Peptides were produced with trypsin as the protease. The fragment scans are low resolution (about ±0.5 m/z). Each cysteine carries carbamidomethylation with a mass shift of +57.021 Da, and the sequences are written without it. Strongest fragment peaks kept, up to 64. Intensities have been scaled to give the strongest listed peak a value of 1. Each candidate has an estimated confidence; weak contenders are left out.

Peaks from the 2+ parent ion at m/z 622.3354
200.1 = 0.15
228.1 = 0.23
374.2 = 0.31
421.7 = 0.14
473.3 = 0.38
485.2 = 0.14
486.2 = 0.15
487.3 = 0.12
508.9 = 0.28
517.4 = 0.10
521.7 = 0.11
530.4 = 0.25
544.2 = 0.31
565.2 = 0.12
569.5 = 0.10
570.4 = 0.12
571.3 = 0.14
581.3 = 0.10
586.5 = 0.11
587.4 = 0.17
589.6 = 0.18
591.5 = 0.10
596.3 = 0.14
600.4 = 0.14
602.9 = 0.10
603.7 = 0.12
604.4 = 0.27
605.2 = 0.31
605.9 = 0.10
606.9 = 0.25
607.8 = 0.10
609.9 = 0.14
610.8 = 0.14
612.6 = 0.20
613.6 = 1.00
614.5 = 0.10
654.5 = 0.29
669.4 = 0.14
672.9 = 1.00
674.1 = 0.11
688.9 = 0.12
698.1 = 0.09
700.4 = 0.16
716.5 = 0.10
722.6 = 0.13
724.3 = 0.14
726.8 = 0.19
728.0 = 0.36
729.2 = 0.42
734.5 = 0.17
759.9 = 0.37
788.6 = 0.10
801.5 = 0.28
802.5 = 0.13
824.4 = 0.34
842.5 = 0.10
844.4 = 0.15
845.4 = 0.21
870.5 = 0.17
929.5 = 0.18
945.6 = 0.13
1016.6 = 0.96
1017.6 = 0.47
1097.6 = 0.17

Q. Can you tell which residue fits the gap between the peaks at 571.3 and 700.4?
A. The distance between the peaks is 129.1, which fits the residue mass of glutamate (E), 129.0.

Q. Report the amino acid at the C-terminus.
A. Residue: lysine (K).

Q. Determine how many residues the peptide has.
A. A total of 11 residues.

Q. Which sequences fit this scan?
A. {"NLSQQEGINIK": "near certain, 99%"}

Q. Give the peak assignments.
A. [(374.2, "y3"), (544.2, "y5"), (801.5, "y7"), (929.5, "y8"), (1016.6, "y9"), (508.9, "y9 2+"), (228.1, "b2"), (571.3, "b5"), (700.4, "b6"), (870.5, "b8"), (1097.6, "b10"), (200.1, "a2"), (613.6, "p-H2O 2+"), (802.5, "y7 iso1"), (1017.6, "y9 iso1")]